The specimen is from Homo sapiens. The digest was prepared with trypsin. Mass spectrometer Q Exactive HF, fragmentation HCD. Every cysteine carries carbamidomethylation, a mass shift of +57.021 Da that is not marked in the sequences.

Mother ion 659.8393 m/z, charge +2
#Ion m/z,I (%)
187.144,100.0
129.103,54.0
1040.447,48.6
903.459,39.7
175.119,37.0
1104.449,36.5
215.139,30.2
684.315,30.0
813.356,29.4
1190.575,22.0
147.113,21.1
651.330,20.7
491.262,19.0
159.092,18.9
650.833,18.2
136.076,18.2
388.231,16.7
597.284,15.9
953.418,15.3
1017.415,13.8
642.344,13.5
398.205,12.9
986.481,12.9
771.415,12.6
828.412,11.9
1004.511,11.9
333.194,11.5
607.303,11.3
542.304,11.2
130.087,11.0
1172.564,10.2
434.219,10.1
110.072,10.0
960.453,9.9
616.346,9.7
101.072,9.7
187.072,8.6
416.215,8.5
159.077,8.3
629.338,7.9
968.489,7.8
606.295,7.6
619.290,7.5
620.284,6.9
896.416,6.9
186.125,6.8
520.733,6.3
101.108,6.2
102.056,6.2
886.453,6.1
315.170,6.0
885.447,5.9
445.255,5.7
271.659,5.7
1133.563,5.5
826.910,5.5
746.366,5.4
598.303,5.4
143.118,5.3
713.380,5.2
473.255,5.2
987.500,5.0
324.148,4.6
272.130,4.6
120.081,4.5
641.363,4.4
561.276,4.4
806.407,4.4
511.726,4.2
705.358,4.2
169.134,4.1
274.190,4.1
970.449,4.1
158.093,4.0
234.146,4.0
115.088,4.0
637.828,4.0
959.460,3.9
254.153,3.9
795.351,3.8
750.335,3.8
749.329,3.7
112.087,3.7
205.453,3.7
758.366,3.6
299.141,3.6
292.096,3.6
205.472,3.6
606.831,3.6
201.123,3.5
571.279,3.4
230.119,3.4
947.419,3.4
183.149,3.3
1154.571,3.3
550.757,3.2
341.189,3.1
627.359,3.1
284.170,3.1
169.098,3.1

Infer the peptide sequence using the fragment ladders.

Neutral precursor mass: 1317.664 Da, from m/z 659.8393 at charge 2+.

We read the y series from the C-terminus, starting from water plus a proton (19.018):
y1 147.113: +128.095 = K
y2 333.194: +186.081 = W
y4 491.262: +158.068 = perhaps A + S, or G + T (order unknown)
y5 606.295: +115.033 = D
y6 705.358: +99.063 = V
y7 806.407: +101.049 = T
y8 903.459: +97.052 = P
y9 1004.511: +101.052 = T
y10 1133.563: +129.052 = E
y11 1190.575: +57.012 = G
Subtracting the last y ion from MH+: 128.10 = K

b series, reading in from the N-terminus, initial value a proton (1.007):
b2 186.125: +185.118 = perhaps G + K (order unknown)
b3 315.170: +129.045 = E
b4 416.215: +101.045 = T
b? 713.380: +297.165 = a gap, not read here
b? 828.412: +115.032 = D
b? 885.447: +57.035 = G
b? 986.481: +101.034 = T
b? 1172.564: +186.083 = W
From the final b ion to the whole peptide (MH+ minus water): 128.10 = K

So the match is KGETPTVDGTWK, and its mass works out to 1317.656 Da.

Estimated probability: 0.99
Peak labels:
| m/z | ion |
|---|---|
| 101.108 | a1 |
| 102.056 | imm(E) |
| 129.103 | y1-H2O |
| 130.087 | y1-NH3 |
| 147.113 | y1 |
| 159.092 | imm(W) |
| 169.098 | b2-NH3 |
| 186.125 | b2 |
| 315.170 | b3 |
| 333.194 | y2 |
| 398.205 | b4-H2O |
| 416.215 | b4 |
| 434.219 | b9-H2O++ |
| 473.255 | y4-H2O |
| 491.262 | y4 |
| 597.284 | b6-NH3 |
| 606.295 | y5 |
| 650.833 | parent-H2O++ |
| 651.330 | parent-NH3++ |
| 705.358 | y6 |
| 713.380 | b7 |
| 806.407 | y7 |
| 828.412 | b8 |
| 885.447 | b9 |
| 886.453 | b9 isotope |
| 903.459 | y8 |
| 986.481 | b10 |
| 1004.511 | y9 |
| 1133.563 | y10 |
| 1172.564 | b11 |
| 1190.575 | y11 |